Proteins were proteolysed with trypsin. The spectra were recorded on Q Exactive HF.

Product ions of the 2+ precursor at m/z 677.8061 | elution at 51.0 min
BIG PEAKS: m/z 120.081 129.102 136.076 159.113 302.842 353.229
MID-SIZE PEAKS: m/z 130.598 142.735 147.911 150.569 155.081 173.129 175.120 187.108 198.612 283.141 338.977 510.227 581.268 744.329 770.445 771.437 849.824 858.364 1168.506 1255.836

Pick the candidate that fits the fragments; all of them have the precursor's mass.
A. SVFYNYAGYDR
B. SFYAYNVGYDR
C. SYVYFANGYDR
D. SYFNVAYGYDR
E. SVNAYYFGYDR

(A)
The b and y ions that match come to 7 for A, 2 for B, 2 for C, 3 for D and 4 for E.

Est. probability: 99%
Ion assignments:
imm(F): 120.081
a2: 159.113
imm(Y): 136.076
y5: 581.268
y1: 175.120
b2: 187.108
y7: 858.364
y6: 744.329
y9: 1168.506
y4: 510.227